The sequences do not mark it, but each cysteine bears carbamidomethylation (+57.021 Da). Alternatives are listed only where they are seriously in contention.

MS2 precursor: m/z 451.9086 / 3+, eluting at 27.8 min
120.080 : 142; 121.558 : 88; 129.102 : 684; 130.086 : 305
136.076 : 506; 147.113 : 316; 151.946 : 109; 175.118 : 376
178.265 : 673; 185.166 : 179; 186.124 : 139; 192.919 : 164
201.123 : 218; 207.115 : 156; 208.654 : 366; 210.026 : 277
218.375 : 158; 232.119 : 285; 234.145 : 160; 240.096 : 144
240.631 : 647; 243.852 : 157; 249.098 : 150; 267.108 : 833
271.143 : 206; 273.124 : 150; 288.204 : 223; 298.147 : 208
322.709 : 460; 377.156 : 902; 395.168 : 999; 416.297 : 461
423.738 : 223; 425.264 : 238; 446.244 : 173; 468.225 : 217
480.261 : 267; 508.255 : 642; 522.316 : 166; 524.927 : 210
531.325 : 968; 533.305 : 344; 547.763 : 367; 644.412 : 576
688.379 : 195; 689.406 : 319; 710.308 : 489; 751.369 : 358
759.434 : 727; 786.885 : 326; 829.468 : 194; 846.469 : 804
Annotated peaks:
- y1, 147.113
- y3, 416.297
- y3++, 208.654
- y4, 531.325
- y5, 644.412
- y5++, 322.709
- y6, 759.434
- y7, 846.469
- y7++, 423.738
- b2, 267.108
- b3, 395.168
- b4, 508.255
- b5++, 298.147
- b6, 710.308
- b9++, 547.763
- y1-H2O, 129.102
- y1-NH3, 130.086
- b2-H2O, 249.098
- b3-H2O, 377.156
- a4, 480.261
- int. IS, 201.123
Putative peptide: HEQISDLDRLK (99%)
Modified residues: none; Molecular formula: C57H96N18O20; Backbone bonds with an ion: 9 of 10; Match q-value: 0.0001; Protein match: Tripeptidyl-peptidase 2 (Tpp2, Q64514); Location: 894-904; Observed mass: 1352.704 Da

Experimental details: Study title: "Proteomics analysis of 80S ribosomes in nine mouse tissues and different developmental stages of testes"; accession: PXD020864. Sample source (organism): Mus musculus. Recorded for this sample: material: brain; time: adult; extract: 80S ribosome (monosome) proteins. Digestion was done with trypsin. Fragmentation: HCD; instrument: Orbitrap Fusion Lumos.